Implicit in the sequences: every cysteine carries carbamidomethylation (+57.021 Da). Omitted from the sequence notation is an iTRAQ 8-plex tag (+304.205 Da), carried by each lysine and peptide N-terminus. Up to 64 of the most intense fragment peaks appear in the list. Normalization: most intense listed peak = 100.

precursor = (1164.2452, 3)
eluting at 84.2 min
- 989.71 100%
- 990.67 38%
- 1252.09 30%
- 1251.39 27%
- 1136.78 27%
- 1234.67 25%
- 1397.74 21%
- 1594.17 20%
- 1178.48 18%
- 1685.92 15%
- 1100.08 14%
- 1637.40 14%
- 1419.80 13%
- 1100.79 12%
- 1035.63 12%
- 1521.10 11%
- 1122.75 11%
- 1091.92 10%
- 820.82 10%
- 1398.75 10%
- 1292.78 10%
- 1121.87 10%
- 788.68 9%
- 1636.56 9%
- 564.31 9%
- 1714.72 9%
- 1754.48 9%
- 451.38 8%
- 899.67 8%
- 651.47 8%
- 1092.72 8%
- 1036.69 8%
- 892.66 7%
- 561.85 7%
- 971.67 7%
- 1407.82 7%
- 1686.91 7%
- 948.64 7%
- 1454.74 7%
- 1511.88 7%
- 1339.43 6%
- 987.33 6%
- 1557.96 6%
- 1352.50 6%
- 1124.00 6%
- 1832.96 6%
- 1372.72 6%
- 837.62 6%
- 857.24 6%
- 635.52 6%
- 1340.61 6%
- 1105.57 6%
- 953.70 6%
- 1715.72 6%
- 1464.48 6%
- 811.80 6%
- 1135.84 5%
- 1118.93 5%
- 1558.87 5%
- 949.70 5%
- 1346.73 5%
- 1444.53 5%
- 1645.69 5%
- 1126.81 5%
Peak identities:
451.38  y1 +K
635.52  y3 +AL
892.66  y6 +GSI
989.71  y7 +P
1136.78  y8 +F
1511.88  y11 +DM(ox)L
1352.50  y21^2
788.68  b4
948.64  b5 +C
1035.63  b6 +S
1234.67  b9 +GAA
1397.74  b10 +Y
1685.92  b12 +CQ
1832.96  b13 +F
1121.87  b16^2 +M(ox)DM(ox)
1178.48  b17^2 +L
1251.39  b18^2 +F
1521.10  b24^2
971.67  y7-H2O
1419.80  b22-H2O^2
1036.69  b6 iso1
1398.75  b10 iso1
1686.91  b12 iso1
Ranked matches:
1) IEQLCSGAAYCQFM(ox)DM(ox)LFPGSIALK	confident, 99%
Mods: oxidation on M14 and oxidation on M16
Monoisotopic mass: 3489.7266 Da
Mass error: -3.7 ppm
Share of listed intensity explained: 50%
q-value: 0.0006
Residues whose order the peaks leave open: I1-L4, G7-A9, C11-Q12, D15-M16, G20-I22, A23-L24

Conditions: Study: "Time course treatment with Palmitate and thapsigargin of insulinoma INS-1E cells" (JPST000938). Sample from Rattus rattus. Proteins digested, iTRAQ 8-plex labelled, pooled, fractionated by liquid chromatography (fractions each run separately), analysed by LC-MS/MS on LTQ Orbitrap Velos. Sample details: material: INS-1E insulinoma cells; strain: INS-1E. Protease used: trypsin. The peptide ions were fragmented by CID; the mass spectrometer was LTQ Orbitrap Velos. Fragment tolerance: 0.5 m/z.